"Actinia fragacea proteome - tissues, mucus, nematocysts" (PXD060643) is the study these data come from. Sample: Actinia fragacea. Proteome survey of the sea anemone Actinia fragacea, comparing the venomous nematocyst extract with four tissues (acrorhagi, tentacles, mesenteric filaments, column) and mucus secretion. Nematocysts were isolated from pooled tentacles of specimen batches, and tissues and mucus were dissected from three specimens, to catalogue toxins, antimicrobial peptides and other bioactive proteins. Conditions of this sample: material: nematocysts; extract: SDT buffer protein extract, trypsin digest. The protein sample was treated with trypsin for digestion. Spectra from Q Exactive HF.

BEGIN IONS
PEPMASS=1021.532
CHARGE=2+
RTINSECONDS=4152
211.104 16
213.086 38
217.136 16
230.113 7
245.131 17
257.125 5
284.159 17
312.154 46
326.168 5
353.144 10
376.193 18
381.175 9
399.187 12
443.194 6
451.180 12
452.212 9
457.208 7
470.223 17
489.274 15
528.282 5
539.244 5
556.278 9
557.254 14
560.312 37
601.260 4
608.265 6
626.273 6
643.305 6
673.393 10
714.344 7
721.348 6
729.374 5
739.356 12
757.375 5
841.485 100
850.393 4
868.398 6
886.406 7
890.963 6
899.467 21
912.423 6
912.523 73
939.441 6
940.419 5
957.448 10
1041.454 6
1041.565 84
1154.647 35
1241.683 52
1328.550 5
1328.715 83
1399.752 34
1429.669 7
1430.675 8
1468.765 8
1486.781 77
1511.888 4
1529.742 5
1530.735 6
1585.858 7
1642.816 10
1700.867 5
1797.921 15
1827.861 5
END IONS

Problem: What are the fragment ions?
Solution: 376.193 y3 +NSR, 489.274 y4 +I, 560.312 y5 +A, 673.393 y6 +I, 841.485 y8 +PA, 912.523 y9 +A, 1041.565 y10 +E, 1154.647 y11 +L, 1241.683 y12 +S, 1328.715 y13 +S, 1399.752 y14 +A, 1486.781 y15 +S, 1585.858 y16 +V, 1700.867 y17 +D, 1797.921 y18 +P, 899.467 y18^2, 245.131 b2 +ML, 457.208 b4 +PD, 556.278 b5 +V, 643.305 b6 +S, 714.344 b7 +A, 1468.765 y15-H2O, 890.963 y18-NH3^2, 217.136 a2, 528.282 a5, 213.086 internal PD, 312.154 internal PDV, 326.168 internal LPD, 399.187 internal PDVS, 470.223 internal PDVSA, 557.254 internal PDVSAS

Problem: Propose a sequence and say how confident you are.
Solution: MLPDVSASSLEAPAIAINSR (99%)

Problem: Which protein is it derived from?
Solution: Uncharacterized protein LOC116303199 (LOC116303199, A0A6P8IQL5, Actinia tenebrosa), residues 161 to 180.

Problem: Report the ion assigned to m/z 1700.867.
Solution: m/z 1700.867 represents y17, namely the last 17 residues (DVSASSLEAPAIAINSR), charge 1+.